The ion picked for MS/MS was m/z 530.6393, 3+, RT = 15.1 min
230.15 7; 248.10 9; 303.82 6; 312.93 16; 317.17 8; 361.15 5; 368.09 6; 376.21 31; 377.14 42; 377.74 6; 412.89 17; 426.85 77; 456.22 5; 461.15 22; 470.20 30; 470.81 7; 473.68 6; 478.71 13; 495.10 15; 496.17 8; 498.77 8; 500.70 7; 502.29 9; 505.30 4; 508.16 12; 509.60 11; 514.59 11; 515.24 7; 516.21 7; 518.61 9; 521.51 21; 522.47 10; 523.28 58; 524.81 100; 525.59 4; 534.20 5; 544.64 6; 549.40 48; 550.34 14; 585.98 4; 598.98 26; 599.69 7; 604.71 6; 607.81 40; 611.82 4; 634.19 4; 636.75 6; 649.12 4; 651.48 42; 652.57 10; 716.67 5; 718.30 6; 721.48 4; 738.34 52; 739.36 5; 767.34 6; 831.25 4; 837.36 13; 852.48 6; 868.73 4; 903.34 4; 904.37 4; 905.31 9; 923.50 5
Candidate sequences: {"[TMT6plex]-KHEEVSQFK[TMT6plex]": "leaning, 80%", "K[TMT6plex]HEEVSQFK[TMT6plex]": "doubtful, 15%"}
These differ only in where the modification sits.
From protein: Ermin (ERMN, Q8TAM6); Location: 209-217; Protein's organism: Homo sapiens
Fragment matches (best match): y1 +K[TMT6plex] (376.21), y2 +F (523.28), y3 +Q (651.48), y4 +S (738.34), y5 +V (837.36), b2^2 +[TMT6plex]-KH (248.10), b3^2 +E (312.93), b4^2 +E (377.14), b5 +V (852.48), b5^2 (426.85), b6^2 +S (470.20), b7^2 +Q (534.20), b8^2 +F (607.81), y2-H2O (505.30), b6-H2O^2 (461.15), b8-H2O^2 (598.98), prec-H2O^3 (524.81), y3 13C (652.57), y4 13C (739.36)

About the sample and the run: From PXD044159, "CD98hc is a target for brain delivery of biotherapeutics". This sample is of Homo sapiens origin. The sample was digested using trypsin. Run on Orbitrap Fusion, fragmented with CID. Fragment tolerance: 0.5 m/z.